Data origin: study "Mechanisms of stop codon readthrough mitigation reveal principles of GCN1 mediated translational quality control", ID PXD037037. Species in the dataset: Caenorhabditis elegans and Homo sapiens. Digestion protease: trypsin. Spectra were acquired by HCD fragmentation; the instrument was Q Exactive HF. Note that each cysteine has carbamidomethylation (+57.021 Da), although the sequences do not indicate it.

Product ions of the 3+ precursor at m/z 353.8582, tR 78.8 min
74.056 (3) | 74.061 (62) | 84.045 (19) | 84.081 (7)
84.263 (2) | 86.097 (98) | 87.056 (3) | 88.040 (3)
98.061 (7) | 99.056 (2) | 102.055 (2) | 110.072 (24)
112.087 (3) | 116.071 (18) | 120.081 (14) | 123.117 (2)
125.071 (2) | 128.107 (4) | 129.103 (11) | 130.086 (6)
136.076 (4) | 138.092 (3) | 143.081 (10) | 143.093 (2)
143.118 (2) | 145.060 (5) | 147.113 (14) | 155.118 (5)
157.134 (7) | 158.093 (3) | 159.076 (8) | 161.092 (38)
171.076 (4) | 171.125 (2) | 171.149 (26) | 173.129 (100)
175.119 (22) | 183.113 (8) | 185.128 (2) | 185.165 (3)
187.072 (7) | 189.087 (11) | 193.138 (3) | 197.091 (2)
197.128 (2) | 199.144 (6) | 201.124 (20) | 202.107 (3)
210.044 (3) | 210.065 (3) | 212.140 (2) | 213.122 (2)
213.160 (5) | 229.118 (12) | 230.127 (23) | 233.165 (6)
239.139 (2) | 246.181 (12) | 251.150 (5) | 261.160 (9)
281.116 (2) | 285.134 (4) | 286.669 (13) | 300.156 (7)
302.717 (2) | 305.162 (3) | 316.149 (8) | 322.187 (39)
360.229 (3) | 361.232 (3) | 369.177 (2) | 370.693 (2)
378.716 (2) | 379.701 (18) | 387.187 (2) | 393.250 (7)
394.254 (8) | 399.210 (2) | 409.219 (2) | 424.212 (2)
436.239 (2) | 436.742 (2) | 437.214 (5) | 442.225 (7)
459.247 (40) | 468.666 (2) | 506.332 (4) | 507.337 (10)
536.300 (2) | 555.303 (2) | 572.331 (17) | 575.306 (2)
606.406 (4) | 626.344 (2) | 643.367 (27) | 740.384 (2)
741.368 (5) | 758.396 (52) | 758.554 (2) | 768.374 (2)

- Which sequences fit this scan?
  TSIDALHFR
Probability correct: 99%

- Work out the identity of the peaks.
  74.061,a1
86.097,immonium L/I
88.040,immonium D
110.072,immonium H
112.087,immonium R-NH3
120.081,immonium F
157.134,internal AL-CO
158.093,y1-NH3
159.076,internal DA-CO
161.092,a2
171.076,b2-H2O
173.129,internal SI-CO
175.119,y1
183.113,internal SI-H2O
185.128,internal AL
187.072,internal DA
189.087,b2
201.124,internal SI
229.118,internal ID
230.127,y3++
251.150,internal LH
285.134,internal HF
286.669,y4++
300.156,internal IDA
305.162,y2-NH3
316.149,internal SID
322.187,y2
370.693,y6-H2O++
379.701,y6++
387.187,internal SIDA
436.239,y7++
437.214,internal DALH
442.225,y3-NH3
459.247,y3
555.303,y4-NH3
572.331,y4
626.344,y5-NH3
643.367,y5
740.384,y6-H2O
741.368,y6-NH3
758.396,y6